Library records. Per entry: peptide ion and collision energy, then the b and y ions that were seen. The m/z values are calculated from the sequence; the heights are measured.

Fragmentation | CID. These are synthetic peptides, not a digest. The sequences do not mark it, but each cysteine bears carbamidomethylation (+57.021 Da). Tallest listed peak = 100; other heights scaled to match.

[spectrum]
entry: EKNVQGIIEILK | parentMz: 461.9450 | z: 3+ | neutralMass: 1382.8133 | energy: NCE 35
m/e	rel. int.	Ion
615.408	100.0	y5
385.214	33.0	b7^2
785.513	28.0	y7
308.207	25.0	y5^2
502.324	23.0	y4
562.819	14.0	b10^2
393.260	11.0	y7^2
364.749	9.0	y6^2
372.188	7.0	b3
441.756	7.0	b8^2
373.281	6.0	y3
769.420	6.0	b7
656.336	5.0	b6
728.492	5.0	y6
506.277	4.0	b9^2
563.845	4.0	y10^2
599.315	4.0	b5
619.361	4.0	b11^2
147.113	3.0	y1
187.144	3.0	y3^2
260.197	3.0	y2
300.161	3.0	b5^2
471.256	3.0	b4

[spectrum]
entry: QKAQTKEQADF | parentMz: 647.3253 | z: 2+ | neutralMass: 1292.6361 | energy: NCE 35
m/e	rel. int.	Ion
564.786	100.0	b10^2
1037.490	40.0	y9
557.304	32.0	b5
838.394	24.0	y7
507.272	16.0	b9^2
737.346	12.0	y6
281.113	10.0	y2
583.296	8.0	y10^2
966.453	8.0	y8
480.209	6.0	y4
609.251	6.0	y5
942.500	6.0	b8
257.161	4.0	b2
328.198	4.0	b3
352.150	4.0	y3
456.257	4.0	b4
685.399	4.0	b6
471.754	2.0	b8^2

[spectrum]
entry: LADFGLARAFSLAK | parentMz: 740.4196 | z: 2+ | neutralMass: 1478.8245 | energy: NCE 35
m/e	rel. int.	Ion
636.372	100.0	y6
565.334	85.0	y5
418.266	77.0	y4
844.468	62.0	b8
915.505	46.0	b9
1062.573	44.0	b10
575.306	18.0	b11^2
517.311	16.0	y10^2
683.878	16.0	y13^2
1333.726	16.0	b13
331.234	14.0	y3
648.359	13.0	y12^2
688.366	12.0	b7
1149.605	12.0	b11
300.155	11.0	b3
504.245	10.0	b5
531.790	9.0	b10^2
590.846	9.0	y11^2
617.329	9.0	b6
667.367	9.0	b13^2
488.801	8.0	y9^2
631.848	8.0	b12^2
1262.689	7.0	b12
218.150	5.0	y2
976.594	5.0	y9
447.224	3.0	b4
458.256	3.0	b9^2
396.740	2.0	y7^2
863.510	2.0	y8
1033.615	2.0	y10
422.737	1.0	b8^2
432.259	1.0	y8^2

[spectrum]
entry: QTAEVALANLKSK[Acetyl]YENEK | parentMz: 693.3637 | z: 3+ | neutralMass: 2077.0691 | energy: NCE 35
m/e	rel. int.	Ion
775.415	100.0	y13^2
824.949	51.0	y14^2
924.989	39.0	y16^2
683.354	38.0	y11^2
739.896	34.0	y12^2
939.442	18.0	y7
889.470	16.0	y15^2
647.836	15.0	y10^2
682.304	10.0	y5
590.814	5.0	y9^2
966.489	5.0	b17^2
1067.537	5.0	y8
470.225	4.0	y7^2
534.272	4.0	y8^2
390.198	3.0	y3
519.241	3.0	y4
852.410	3.0	y6
975.513	3.0	y17^2
230.114	1.0	b2

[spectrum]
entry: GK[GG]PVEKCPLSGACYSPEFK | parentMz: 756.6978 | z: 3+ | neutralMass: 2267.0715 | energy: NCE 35
m/e	rel. int.	Ion
984.963	100.0	y17^2
605.816	20.0	b10^2
300.167	17.0	b2
669.845	10.0	b12^2
562.300	9.0	b9^2
607.309	9.0	y5
930.403	9.0	y7
1058.461	9.0	y9
1145.493	9.0	y10
987.956	8.0	b17^2
770.372	7.0	y6
886.903	7.0	y15^2
520.277	6.0	y4
625.330	6.0	b5
634.327	6.0	b11^2
874.908	6.0	b15^2
678.319	5.0	y12^2
831.392	5.0	b14^2
822.381	4.0	y14^2
1001.440	4.0	y8
1061.490	4.0	b18^2
496.288	3.0	b4
573.250	3.0	y10^2
913.456	3.0	b7
936.437	3.0	y16^2
294.181	2.0	y2
465.705	2.0	y7^2
505.758	2.0	b8^2
1123.593	2.0	b9
1355.630	2.0	y12
397.219	1.0	b3
457.232	1.0	b7^2
1515.661	1.0	y13

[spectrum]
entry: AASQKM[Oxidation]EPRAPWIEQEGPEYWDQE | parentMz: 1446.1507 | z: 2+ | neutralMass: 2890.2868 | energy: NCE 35
m/e	rel. int.	Ion
1308.595	100.0	b22^2
1251.081	21.0	b21^2
1372.624	21.0	b23^2
1023.405	20.0	y8
1805.765	19.0	y14
1868.896	15.0	b16
1158.042	13.0	b20^2
1375.114	13.0	y22^2
1611.795	12.0	b14
1086.536	11.0	b10
762.345	9.0	b7
1267.568	9.0	y20^2
1280.507	8.0	y10
1482.752	8.0	b13
966.384	6.0	y7
1369.668	6.0	b12
1739.853	6.0	b15
1152.448	5.0	y9
1925.917	5.0	b17
633.302	4.0	b6
740.289	4.0	y5
1015.499	4.0	b9
1076.510	4.0	b19^2
1409.549	4.0	y11
1130.003	3.0	y18^2
1331.598	3.0	y21^2
1410.632	3.0	y23^2
577.225	2.0	y4
1016.955	2.0	y16^2
1522.633	2.0	y12
1876.802	2.0	y15
1183.589	1.0	b11

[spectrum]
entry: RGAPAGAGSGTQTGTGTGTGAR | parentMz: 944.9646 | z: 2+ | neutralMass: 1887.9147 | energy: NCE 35
m/e	rel. int.	Ion
1112.544	100.0	b13
883.438	75.0	b11
1011.497	68.8	b12
1714.810	68.8	b21
1732.821	68.8	y21
802.885	62.5	y19^2
461.247	56.2	y5
1164.560	56.2	y13
777.385	50.0	y9
1251.592	50.0	y14
1675.799	50.0	y20
638.337	43.8	b8
720.363	43.8	y8
1308.614	43.8	y15
725.369	37.5	b9
1169.566	37.5	b14
510.278	31.2	b6
581.315	31.2	b7
619.316	31.2	y7
878.433	31.2	y10
1006.491	31.2	y11
1379.651	31.2	y16
1604.762	31.2	y19
754.358	25.0	y18^2
1327.635	25.0	b16
782.390	18.8	b10
838.403	18.8	y20^2
1107.539	18.8	y12
1436.672	18.8	y17
453.257	12.5	b5
554.273	12.5	y12^2
743.356	12.5	b18^2
1270.613	12.5	b15
1428.683	12.5	b17
1507.710	12.5	y18
404.225	6.2	y4
822.390	6.2	b20^2
857.909	6.2	b21^2

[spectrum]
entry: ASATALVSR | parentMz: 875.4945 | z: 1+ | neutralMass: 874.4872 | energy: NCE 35
m/e	rel. int.	Ion
515.282	100.0	b6
545.341	60.5	y5
614.351	60.5	b7
717.425	57.9	y7
402.198	50.0	b5
474.303	39.5	y4
646.388	34.2	y6
361.219	31.6	y3
701.383	18.4	b8
262.151	13.2	y2
331.161	13.2	b4
804.457	13.2	y8

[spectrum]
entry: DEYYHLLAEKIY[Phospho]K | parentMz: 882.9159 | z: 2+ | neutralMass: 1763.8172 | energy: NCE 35
m/e	rel. int.	Ion
825.402	100.0	y12^2
760.881	80.0	y11^2
821.346	76.0	b6
809.863	72.0	b12^2
944.485	72.0	y7
390.142	70.0	y2
831.401	69.0	y6
934.430	56.0	b7
1057.569	55.0	y8
1357.692	51.0	y10
631.321	50.0	y4
1134.510	48.0	b9
1194.628	48.0	y9
708.262	43.0	b5
679.349	39.0	y10^2
503.227	34.0	y3
1005.468	31.0	b8
1375.689	27.0	b11
597.818	25.0	y9^2
1262.605	25.0	b10
688.348	22.0	b11^2
408.140	15.0	b3
760.364	13.0	y5
631.806	10.0	b10^2
571.203	5.0	b4
1618.719	5.0	b12
1520.755	3.0	y11
529.288	1.0	y8^2
567.759	1.0	b9^2

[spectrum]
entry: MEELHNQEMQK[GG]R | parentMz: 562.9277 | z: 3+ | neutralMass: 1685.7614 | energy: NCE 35
m/e	rel. int.	Ion
713.846	100.0	y10^2
778.368	43.0	y11^2
545.315	32.0	y3
676.356	21.0	y4
592.783	19.0	y8^2
261.090	14.0	b2
649.325	14.0	y9^2
506.214	13.0	b8^2
524.254	13.0	y7^2
417.257	9.0	y2
640.276	7.0	b5
805.398	7.0	y5
441.692	6.0	b7^2
390.133	5.0	b3
1011.420	4.0	b8
338.682	3.0	y4^2
503.217	3.0	b4
756.832	3.0	b11^2
882.377	3.0	b7
175.119	2.0	y1
377.663	2.0	b6^2
635.763	2.0	b10^2
754.319	2.0	b6
1047.500	2.0	y7
467.232	1.0	y6^2
571.734	1.0	b9^2
933.457	1.0	y6

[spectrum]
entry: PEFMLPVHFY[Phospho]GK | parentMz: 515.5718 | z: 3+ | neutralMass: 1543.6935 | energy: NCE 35
m/e	rel. int.	Ion
659.806	100.0	y10^2
366.149	25.0	y5^2
464.210	20.0	y7^2
594.232	20.0	y4
227.103	17.0	b2
715.348	16.0	b6
724.328	16.0	y11^2
927.412	15.0	y7
586.272	14.0	y9^2
476.241	13.0	b8^2
731.291	11.0	y5
618.296	9.0	b5
374.171	7.0	b3
814.417	7.0	b7
447.164	6.0	y3
415.683	5.0	y6^2
505.212	5.0	b4
520.752	5.0	y8^2
699.801	3.0	b11^2
549.776	2.0	b9^2
830.360	2.0	y6
1040.496	2.0	y8
671.291	1.0	b10^2

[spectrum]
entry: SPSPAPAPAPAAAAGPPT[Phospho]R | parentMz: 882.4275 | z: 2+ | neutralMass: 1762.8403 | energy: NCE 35
m/e	rel. int.	Ion
746.869	100.0	y16^2
1156.551	87.0	y12
698.343	79.0	y15^2
614.298	66.0	y13^2
790.385	56.0	y17^2
1324.641	56.0	y14
662.824	42.0	y14^2
873.446	42.0	b10
988.461	38.0	y10
1157.595	38.0	b14
944.484	37.0	b11
608.304	35.0	b7
440.214	33.0	b5
1227.588	29.0	y13
607.260	28.0	y5
776.394	26.0	b9
1059.498	18.0	y11
530.253	17.0	y11^2
550.238	16.0	y4
820.371	16.0	y8
1086.558	16.0	b13
1214.616	14.0	b15
678.297	13.0	y6
749.334	10.0	y7
891.408	8.0	y9
1015.521	8.0	b12
272.124	6.0	b3
369.177	6.0	b4
838.911	6.0	y18^2
1395.678	6.0	y15
705.357	5.0	b8
1492.731	5.0	y16
446.208	3.0	y9^2
453.186	3.0	y3
494.734	2.0	y10^2
537.267	2.0	b6
1311.669	1.0	b16